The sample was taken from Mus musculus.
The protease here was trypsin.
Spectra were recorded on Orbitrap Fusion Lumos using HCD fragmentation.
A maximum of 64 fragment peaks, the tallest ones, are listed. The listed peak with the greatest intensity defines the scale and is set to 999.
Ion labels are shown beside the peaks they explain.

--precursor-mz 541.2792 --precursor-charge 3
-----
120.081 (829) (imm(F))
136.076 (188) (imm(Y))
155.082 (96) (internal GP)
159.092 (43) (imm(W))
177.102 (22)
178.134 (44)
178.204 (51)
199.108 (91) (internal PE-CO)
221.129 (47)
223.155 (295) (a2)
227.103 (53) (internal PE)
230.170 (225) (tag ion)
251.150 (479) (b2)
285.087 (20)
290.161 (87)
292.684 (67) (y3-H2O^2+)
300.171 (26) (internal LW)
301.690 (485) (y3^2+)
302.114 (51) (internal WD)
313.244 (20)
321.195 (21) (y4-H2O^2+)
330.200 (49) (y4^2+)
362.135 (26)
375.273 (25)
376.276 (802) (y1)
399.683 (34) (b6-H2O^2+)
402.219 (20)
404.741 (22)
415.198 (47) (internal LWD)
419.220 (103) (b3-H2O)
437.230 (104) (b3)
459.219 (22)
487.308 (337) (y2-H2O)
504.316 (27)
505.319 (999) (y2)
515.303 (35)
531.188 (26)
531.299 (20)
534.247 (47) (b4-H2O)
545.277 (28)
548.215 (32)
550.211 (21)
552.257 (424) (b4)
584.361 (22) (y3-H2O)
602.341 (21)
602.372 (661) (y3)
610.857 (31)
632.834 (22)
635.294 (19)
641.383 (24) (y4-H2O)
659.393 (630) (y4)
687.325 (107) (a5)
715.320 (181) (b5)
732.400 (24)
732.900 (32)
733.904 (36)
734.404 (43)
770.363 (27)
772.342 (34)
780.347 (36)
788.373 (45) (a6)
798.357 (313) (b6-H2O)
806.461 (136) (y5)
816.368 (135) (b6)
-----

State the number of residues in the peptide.
A total of 11 residues.

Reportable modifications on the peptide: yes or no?
Yes, list a TMT 6/10/11-plex tag on K11.

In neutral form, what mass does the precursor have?
From (m/z − 1.00728) × 3 we get 1620.816 Da.

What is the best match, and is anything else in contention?
* HLWDYTFGPEK(tmt) [0.99]

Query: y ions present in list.
y1, y2, y3, y4 and y5.